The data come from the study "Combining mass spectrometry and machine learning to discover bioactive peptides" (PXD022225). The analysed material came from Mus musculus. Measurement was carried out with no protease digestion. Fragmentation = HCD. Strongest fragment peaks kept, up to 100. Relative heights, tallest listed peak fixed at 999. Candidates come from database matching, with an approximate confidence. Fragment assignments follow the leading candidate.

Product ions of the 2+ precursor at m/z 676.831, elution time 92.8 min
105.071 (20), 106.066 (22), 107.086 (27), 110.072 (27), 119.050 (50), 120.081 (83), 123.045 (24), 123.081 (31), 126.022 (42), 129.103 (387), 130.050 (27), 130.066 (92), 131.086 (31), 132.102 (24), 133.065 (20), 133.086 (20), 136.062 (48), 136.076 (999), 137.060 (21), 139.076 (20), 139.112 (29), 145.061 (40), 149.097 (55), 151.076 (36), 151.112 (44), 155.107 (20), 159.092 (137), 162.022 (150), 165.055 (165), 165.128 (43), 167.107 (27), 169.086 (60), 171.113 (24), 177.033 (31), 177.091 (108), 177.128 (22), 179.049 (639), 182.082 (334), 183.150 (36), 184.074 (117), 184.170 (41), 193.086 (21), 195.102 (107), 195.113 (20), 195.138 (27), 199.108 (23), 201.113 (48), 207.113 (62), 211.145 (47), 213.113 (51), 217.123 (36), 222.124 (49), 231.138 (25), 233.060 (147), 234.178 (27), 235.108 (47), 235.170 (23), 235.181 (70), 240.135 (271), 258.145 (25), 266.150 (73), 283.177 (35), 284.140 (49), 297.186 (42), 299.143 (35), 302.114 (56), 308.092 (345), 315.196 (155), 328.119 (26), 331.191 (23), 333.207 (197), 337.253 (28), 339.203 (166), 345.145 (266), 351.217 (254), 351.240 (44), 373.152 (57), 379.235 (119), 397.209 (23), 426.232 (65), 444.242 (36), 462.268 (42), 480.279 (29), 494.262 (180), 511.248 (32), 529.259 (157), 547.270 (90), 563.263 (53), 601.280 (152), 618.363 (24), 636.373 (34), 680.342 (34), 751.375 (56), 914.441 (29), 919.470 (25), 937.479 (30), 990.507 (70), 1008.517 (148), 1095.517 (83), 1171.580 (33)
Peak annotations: y1 +Y (182.082) | y2 +Y (345.145) | y9 (1095.517) | b2 +EK (258.145) | b6 (636.373) | b8 +DW (937.479) | b9 +A (1008.517) | b10 +Y (1171.580) | b2-H2O (240.135) | b6-H2O (618.363) | b8-H2O (919.470) | b9-H2O (990.507) | internal-PPA (266.150) | internal-DWA (373.152) | internal-PPAI (379.235) | internal-PAID (397.209) | internal-PPAID (494.262) | internal-PPAIDW (680.342) | imm(Y) (136.076) | imm(W) (159.092)
Top hit: EKPPAIDWAYY
Confidence in the match: 99%
Chemical formula: C66H89N13O18 | Matched intensity: 34% | Bonds covered: 5 of 10 | Source protein: ATP synthase peripheral stalk subunit d, mitochondrial (Atp5pd, Q9DCX2) | Location: 47-57 | Species: Mus musculus | Residues whose order the peaks leave open: E1-K2, P3-I6, D7-W8